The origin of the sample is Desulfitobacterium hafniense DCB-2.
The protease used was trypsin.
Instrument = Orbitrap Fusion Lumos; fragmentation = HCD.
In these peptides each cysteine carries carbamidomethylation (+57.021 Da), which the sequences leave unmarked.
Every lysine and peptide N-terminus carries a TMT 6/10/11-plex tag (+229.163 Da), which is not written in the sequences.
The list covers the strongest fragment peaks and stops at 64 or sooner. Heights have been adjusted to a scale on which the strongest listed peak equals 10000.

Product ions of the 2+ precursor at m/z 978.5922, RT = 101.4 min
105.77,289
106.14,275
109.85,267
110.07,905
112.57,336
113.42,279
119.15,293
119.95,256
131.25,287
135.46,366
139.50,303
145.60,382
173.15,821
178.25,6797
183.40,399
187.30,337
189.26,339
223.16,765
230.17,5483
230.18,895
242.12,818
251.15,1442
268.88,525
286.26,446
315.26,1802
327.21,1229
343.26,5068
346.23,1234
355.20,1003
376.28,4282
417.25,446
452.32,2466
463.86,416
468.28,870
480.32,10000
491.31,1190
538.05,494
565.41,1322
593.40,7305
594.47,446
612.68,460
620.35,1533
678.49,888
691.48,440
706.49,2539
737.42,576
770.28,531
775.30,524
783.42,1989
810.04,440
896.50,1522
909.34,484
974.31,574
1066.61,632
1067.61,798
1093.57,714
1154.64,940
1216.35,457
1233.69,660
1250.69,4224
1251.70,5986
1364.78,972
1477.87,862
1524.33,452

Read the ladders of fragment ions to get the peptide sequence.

Precursor m/z = 978.5922, charge = 2+, neutral mass = 1955.170 Da.

From the C-terminus, the y series, with water plus one proton (19.018) as its origin:
y1 376.28: +357.26 = K(+229.16)
y2 491.31: +115.03 = D
y3 620.35: +129.04 = E
y4 783.42: +163.07 = Y
y5 896.50: +113.08 = L/I
y7 1066.61: +170.11 = a gap, perhaps A + V, or G + L/I
y9 1250.69: +184.08 = a gap, perhaps P + S
From the end of the y ladder to the whole peptide (MH+): 705.49 = an unresolved gap

The b series is read from the N-terminus and starts from a proton (1.007):
b1 343.26: +342.25 = L/I with the terminal +229.16
b2 480.32: +137.06 = H
b3 593.40: +113.08 = L/I
b4 706.49: +113.09 = L/I

Putting the steps together: LHLL{184.08}{170.11}LYEDK. This is not a full sequence. Each L may be isoleucine.

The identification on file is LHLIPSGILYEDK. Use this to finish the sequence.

PS weighs 184.085, for the gap of 184.08.
GI weighs 170.106, for the gap of 170.11.
Whole peptide: calculated 1955.150 Da, measured 1955.170.

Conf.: 99%
Interpreted peaks:
| m/z | ion |
|---|---|
| 110.07 | immonium H |
| 223.16 | internal HL-CO |
| 230.17 | intact tag |
| 242.12 | internal PSG |
| 251.15 | internal HL |
| 315.26 | a_1 |
| 343.26 | b_1 |
| 355.20 | internal IPSG |
| 376.28 | y_1 |
| 452.32 | a_2 |
| 468.28 | internal PSGIL |
| 480.32 | b_2 |
| 491.31 | y_2 |
| 565.41 | a_3 |
| 593.40 | b_3 |
| 620.35 | y_3 |
| 678.49 | a_4 |
| 706.49 | b_4 |
| 783.42 | y_4 |
| 896.50 | y_5 |
| 1066.61 | y_7 |
| 1067.61 | y_7 isotope |
| 1250.69 | y_9 |
| 1251.70 | y_9 isotope |